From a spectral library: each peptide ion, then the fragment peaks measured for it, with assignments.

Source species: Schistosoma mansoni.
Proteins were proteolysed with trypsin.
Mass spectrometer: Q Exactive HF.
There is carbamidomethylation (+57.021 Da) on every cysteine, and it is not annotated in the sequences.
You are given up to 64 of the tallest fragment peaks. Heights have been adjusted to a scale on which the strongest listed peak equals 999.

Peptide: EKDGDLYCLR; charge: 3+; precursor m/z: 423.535
• mass: 91.0546, int: 64
• mass: 102.0554, int: 48, id: a1
• mass: 116.0706, int: 21
• mass: 119.0490, int: 52
• mass: 120.0807, int: 55
• mass: 129.1020, int: 231
• mass: 130.0860, int: 51
• mass: 133.0429, int: 58, id: imm(C(cam))
• mass: 136.0755, int: 959, id: imm(Y)
• mass: 143.1176, int: 20
• mass: 147.1127, int: 95
• mass: 158.0921, int: 50, id: y1-NH3
• mass: 159.1125, int: 23
• mass: 171.1486, int: 133
• mass: 175.1186, int: 279, id: y1
• mass: 181.0968, int: 51
• mass: 185.1647, int: 38
• mass: 197.1284, int: 74
• mass: 199.1437, int: 70
• mass: 212.1024, int: 20
• mass: 215.1384, int: 62
• mass: 222.1230, int: 21
• mass: 233.1642, int: 22
• mass: 240.1333, int: 111, id: b2-H2O
• mass: 246.1267, int: 136, id: int CL-CO
• mass: 258.1440, int: 103, id: b2
• mass: 271.1760, int: 41, id: y2-NH3
• mass: 274.1222, int: 24, id: int CL
• mass: 276.1552, int: 39
• mass: 288.0824, int: 62, id: int DGD
• mass: 288.2024, int: 247, id: y2
• mass: 355.1609, int: 68, id: b3-H2O
• mass: 358.2097, int: 20
• mass: 373.1703, int: 21, id: b3
• mass: 377.2038, int: 22
• mass: 402.2453, int: 51
• mass: 402.4683, int: 21
• mass: 412.1827, int: 60, id: b4-H2O
• mass: 431.2047, int: 96, id: y3-NH3
• mass: 448.2327, int: 999, id: y3
• mass: 481.2036, int: 49
• mass: 488.3087, int: 25
• mass: 509.2003, int: 67
• mass: 515.3284, int: 46
• mass: 527.2083, int: 170, id: b5-H2O
• mass: 532.2747, int: 21
• mass: 545.2172, int: 87, id: b5
• mass: 547.3080, int: 57
• mass: 568.3077, int: 26
• mass: 602.3336, int: 23
• mass: 603.3336, int: 48
• mass: 611.2961, int: 644, id: y4
• mass: 617.3518, int: 20
• mass: 622.2831, int: 29
• mass: 640.2944, int: 51, id: b6-H2O
• mass: 658.3011, int: 27, id: b6
• mass: 660.3922, int: 73
• mass: 663.2607, int: 27
• mass: 681.3923, int: 32
• mass: 745.4460, int: 32
• mass: 747.4249, int: 79
• mass: 859.4885, int: 87
• mass: 956.5356, int: 139
• mass: 996.3182, int: 22
Estimated confidence: 0.99

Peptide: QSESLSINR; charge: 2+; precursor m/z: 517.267
• mass: 72.0812, int: 178
• mass: 74.0606, int: 19
• mass: 84.0447, int: 70, id: imm(E-H2O)
• mass: 84.0809, int: 39
• mass: 86.0969, int: 303, id: imm(L/I)
• mass: 101.0712, int: 120, id: a1
• mass: 102.0552, int: 37, id: imm(E)
• mass: 112.0869, int: 35, id: imm(R-NH3)
• mass: 115.0864, int: 35
• mass: 116.0706, int: 27
• mass: 129.1021, int: 60
• mass: 130.0856, int: 18
• mass: 136.0756, int: 134
• mass: 143.0811, int: 17
• mass: 147.1121, int: 41
• mass: 157.1332, int: 52
• mass: 170.0915, int: 19
• mass: 171.0757, int: 33
• mass: 175.1187, int: 223, id: y1
• mass: 185.1025, int: 20
• mass: 197.1283, int: 17
• mass: 198.0866, int: 19, id: b2-H2O
• mass: 199.0709, int: 36, id: b2-NH3
• mass: 200.1025, int: 19
• mass: 253.0748, int: 35
• mass: 261.1230, int: 33
• mass: 271.1760, int: 24
• mass: 281.0699, int: 42
• mass: 302.1892, int: 75
• mass: 303.1443, int: 355
• mass: 315.1758, int: 52
• mass: 320.1705, int: 121
• mass: 400.9411, int: 18
• mass: 401.0001, int: 24
• mass: 401.0331, int: 17
• mass: 401.1199, int: 19
• mass: 402.2463, int: 26, id: y3
• mass: 489.2767, int: 238, id: y4
• mass: 575.2935, int: 26
• mass: 601.3645, int: 87
• mass: 602.3624, int: 92, id: y5
• mass: 616.3779, int: 46
• mass: 646.3661, int: 23
• mass: 647.3358, int: 40
• mass: 674.3617, int: 54
• mass: 689.3939, int: 104, id: y6
• mass: 696.4025, int: 26
• mass: 713.4296, int: 999
• mass: 717.4016, int: 48
• mass: 718.3942, int: 26
• mass: 719.3723, int: 17
• mass: 720.3774, int: 57
• mass: 745.3972, int: 183
• mass: 791.3992, int: 19
• mass: 806.4016, int: 31
• mass: 818.4391, int: 99, id: y7
• mass: 830.4849, int: 145
• mass: 858.4833, int: 45
• mass: 876.4935, int: 19
• mass: 891.4047, int: 20
• mass: 905.4711, int: 35, id: y8
• mass: 906.9727, int: 19
• mass: 915.5149, int: 19
• mass: 1032.5920, int: 632
Estimated confidence: 0.99

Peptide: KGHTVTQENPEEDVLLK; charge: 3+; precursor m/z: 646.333
• mass: 139.9562, int: 47
• mass: 147.0767, int: 63
• mass: 147.1121, int: 249, id: y1
• mass: 167.0923, int: 270
• mass: 170.5733, int: 88
• mass: 173.1280, int: 157
• mass: 175.1189, int: 90
• mass: 183.1121, int: 66
• mass: 191.3616, int: 53
• mass: 199.1069, int: 93
• mass: 199.1800, int: 156
• mass: 201.1230, int: 145
• mass: 216.0978, int: 66
• mass: 226.2659, int: 52
• mass: 227.1017, int: 81
• mass: 230.1143, int: 76
• mass: 241.0812, int: 81
• mass: 256.1782, int: 54
• mass: 260.1970, int: 91, id: y2
• mass: 288.2015, int: 58
• mass: 296.1966, int: 387
• mass: 311.1337, int: 113
• mass: 314.1606, int: 142
• mass: 323.1819, int: 78, id: b3
• mass: 339.1846, int: 75
• mass: 373.2800, int: 154, id: y3
• mass: 387.2050, int: 73
• mass: 394.5756, int: 126
• mass: 394.6123, int: 408
• mass: 394.6371, int: 117
• mass: 406.2211, int: 77, id: b4-H2O
• mass: 471.1723, int: 293, id: int PEED
• mass: 472.3492, int: 91, id: y4
• mass: 493.2535, int: 99
• mass: 505.2876, int: 98, id: b5-H2O
• mass: 523.2975, int: 130, id: b5
• mass: 570.2423, int: 213, id: int PEEDV
• mass: 590.7053, int: 88
• mass: 683.3253, int: 143, id: int PEEDVL
• mass: 716.4191, int: 321, id: y6
• mass: 744.3644, int: 96
• mass: 801.3827, int: 386
• mass: 817.9376, int: 116
• mass: 827.4528, int: 107, id: y7-H2O
• mass: 865.3805, int: 726
• mass: 906.4789, int: 171
• mass: 937.7102, int: 108
• mass: 942.5115, int: 999, id: y8
• mass: 978.4597, int: 153, id: b9-NH3
• mass: 995.4967, int: 153, id: b9
• mass: 996.4850, int: 163
• mass: 1010.8145, int: 116
• mass: 1097.4961, int: 185
• mass: 1133.4766, int: 110
• mass: 1149.6299, int: 113
• mass: 1578.3108, int: 982
• mass: 1578.5725, int: 601
Estimated confidence: 0.99

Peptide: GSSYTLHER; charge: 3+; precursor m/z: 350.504
• mass: 74.0602, int: 118, id: imm(T)
• mass: 79.8517, int: 31
• mass: 84.0445, int: 85, id: imm(E-H2O)
• mass: 84.0811, int: 224
• mass: 86.0966, int: 288, id: imm(L/I)
• mass: 87.0554, int: 29
• mass: 88.9721, int: 30
• mass: 99.0556, int: 332
• mass: 99.7456, int: 32
• mass: 101.0601, int: 32
• mass: 110.0713, int: 289, id: imm(H)
• mass: 112.0868, int: 29, id: imm(R-NH3)
• mass: 112.6051, int: 26
• mass: 117.0657, int: 287, id: a2
• mass: 120.0807, int: 29
• mass: 128.1174, int: 29
• mass: 129.0654, int: 44
• mass: 129.1019, int: 146
• mass: 136.0754, int: 371, id: imm(Y)
• mass: 145.0603, int: 148, id: b2
• mass: 147.0763, int: 80
• mass: 147.1121, int: 37
• mass: 175.1187, int: 239, id: y1
• mass: 178.0865, int: 43
• mass: 187.1437, int: 192
• mass: 192.1015, int: 47
• mass: 199.5261, int: 154
• mass: 203.1019, int: 51
• mass: 221.1132, int: 52, id: y3(2+)
• mass: 223.1072, int: 755, id: int SY-CO
• mass: 237.1228, int: 82, id: int YT-CO
• mass: 247.1074, int: 29, id: int YT-H2O
• mass: 251.1020, int: 104, id: int SY
• mass: 265.1184, int: 33, id: int YT
• mass: 267.1093, int: 30, id: int HE
• mass: 274.1179, int: 36
• mass: 274.9696, int: 68
• mass: 302.1119, int: 30
• mass: 303.3666, int: 35
• mass: 304.1604, int: 272, id: y2
• mass: 325.0701, int: 30
• mass: 334.1378, int: 72, id: int SYT-H2O
• mass: 348.1182, int: 26
• mass: 352.1490, int: 31, id: int SYT
• mass: 375.2357, int: 28
• mass: 393.5721, int: 27
• mass: 403.6697, int: 28
• mass: 413.6235, int: 33
• mass: 417.7209, int: 30
• mass: 424.1931, int: 44, id: y3-NH3
• mass: 440.9835, int: 36
• mass: 441.2197, int: 727, id: y3
• mass: 443.0967, int: 27
• mass: 450.4076, int: 29
• mass: 551.3082, int: 34
• mass: 554.3043, int: 661, id: y4
• mass: 569.9300, int: 29
• mass: 655.3505, int: 999, id: y5
• mass: 665.3372, int: 36
• mass: 692.4087, int: 49
• mass: 818.4045, int: 48
• mass: 896.2826, int: 50
• mass: 972.2568, int: 51
• mass: 1086.5396, int: 49
Estimated confidence: 0.99

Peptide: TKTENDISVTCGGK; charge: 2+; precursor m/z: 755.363
• mass: 129.1020, int: 999, id: y1-H2O
• mass: 130.0860, int: 30, id: y1-NH3
• mass: 139.0862, int: 21
• mass: 147.1125, int: 43, id: y1
• mass: 155.1179, int: 14
• mass: 167.1179, int: 14
• mass: 186.1233, int: 34, id: y2-H2O
• mass: 195.1123, int: 11
• mass: 199.4193, int: 47
• mass: 200.2068, int: 10
• mass: 203.1021, int: 14, id: int TE-CO
• mass: 204.1341, int: 48, id: y2
• mass: 212.1390, int: 88, id: b2-H2O
• mass: 213.1233, int: 14, id: b2-NH3
• mass: 230.1494, int: 343, id: b2
• mass: 231.0974, int: 51, id: int TE
• mass: 240.1339, int: 22
• mass: 258.1438, int: 11
• mass: 261.1553, int: 126, id: y3
• mass: 262.0859, int: 12, id: int TC
• mass: 269.1612, int: 33
• mass: 270.1442, int: 13
• mass: 275.0798, int: 13, id: int CGG
• mass: 313.1863, int: 35, id: b3-H2O
• mass: 331.1969, int: 75, id: b3
• mass: 341.1813, int: 11
• mass: 343.1608, int: 19, id: int NDI
• mass: 345.1400, int: 17, id: int TEN
• mass: 369.1779, int: 12
• mass: 369.2483, int: 43
• mass: 387.1859, int: 19
• mass: 403.5531, int: 24
• mass: 404.1586, int: 15, id: y4-NH3
• mass: 421.1851, int: 226, id: y4
• mass: 445.0776, int: 10
• mass: 460.1673, int: 49, id: int TEND
• mass: 460.2402, int: 18, id: b4
• mass: 471.5159, int: 13
• mass: 490.2980, int: 10
• mass: 504.2248, int: 11, id: y5-H2O
• mass: 522.1348, int: 12
• mass: 522.2329, int: 488, id: y5
• mass: 555.2395, int: 11
• mass: 573.2478, int: 14
• mass: 574.2811, int: 11, id: b5
• mass: 621.3014, int: 143, id: y6
• mass: 689.3102, int: 25, id: b6
• mass: 690.3169, int: 42, id: y7-H2O
• mass: 704.8335, int: 19, id: y13(2+)
• mass: 708.3332, int: 540, id: y7
• mass: 741.3381, int: 14
• mass: 784.3813, int: 19, id: b7-H2O
• mass: 802.3893, int: 72, id: b7
• mass: 821.4166, int: 313, id: y8
• mass: 936.4404, int: 207, id: y9
• mass: 970.4817, int: 15, id: b9-H2O
• mass: 1032.4675, int: 18, id: y10-H2O
• mass: 1050.4824, int: 272, id: y10
• mass: 1161.5173, int: 36, id: y11-H2O
• mass: 1179.5271, int: 306, id: y11
• mass: 1233.8496, int: 20
• mass: 1262.5659, int: 101, id: y12-H2O
• mass: 1280.5771, int: 973, id: y12
• mass: 1509.7168, int: 170, id: precursor
Estimated confidence: 0.99

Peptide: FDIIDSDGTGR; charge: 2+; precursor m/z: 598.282
• mass: 84.0446, int: 12
• mass: 84.0809, int: 14
• mass: 86.0969, int: 979, id: imm(L/I)
• mass: 112.0867, int: 11, id: imm(R-NH3)
• mass: 120.0807, int: 353, id: imm(F)
• mass: 129.1019, int: 18
• mass: 136.0754, int: 51
• mass: 158.0920, int: 18, id: y1-NH3
• mass: 175.1185, int: 24, id: y1
• mass: 188.3820, int: 11
• mass: 191.1177, int: 14
• mass: 198.3186, int: 58
• mass: 199.1801, int: 111, id: int II-CO
• mass: 201.1226, int: 38, id: int DI-CO
• mass: 215.1134, int: 13, id: y2-NH3
• mass: 217.0970, int: 92
• mass: 227.1752, int: 16, id: int II
• mass: 229.1179, int: 20, id: int DI
• mass: 235.1074, int: 178, id: a2
• mass: 263.1022, int: 360, id: b2
• mass: 303.3310, int: 10
• mass: 308.9190, int: 11
• mass: 330.1812, int: 20
• mass: 342.2026, int: 15, id: int DII
• mass: 348.1894, int: 17, id: a3
• mass: 355.5674, int: 10
• mass: 372.1979, int: 11, id: y4-H2O
• mass: 376.1854, int: 156, id: b3
• mass: 390.2087, int: 494, id: y4
• mass: 414.1395, int: 11
• mass: 424.4347, int: 12
• mass: 443.2678, int: 11
• mass: 505.2363, int: 27, id: y5
• mass: 529.3457, int: 12
• mass: 530.0379, int: 12
• mass: 575.2415, int: 17, id: y6-NH3
• mass: 591.4323, int: 13
• mass: 592.2667, int: 567, id: y6
• mass: 633.6292, int: 21
• mass: 663.2664, int: 18
• mass: 689.2877, int: 24, id: y7-H2O
• mass: 690.2694, int: 33, id: y7-NH3
• mass: 707.2937, int: 999, id: y7
• mass: 707.3641, int: 10
• mass: 730.3553, int: 18
• mass: 802.3684, int: 41, id: y8-H2O
• mass: 820.3794, int: 931, id: y8
• mass: 915.4540, int: 17, id: y9-H2O
• mass: 933.4609, int: 334, id: y9
• mass: 1003.8042, int: 18
• mass: 1048.4882, int: 159, id: y10
Estimated confidence: 0.99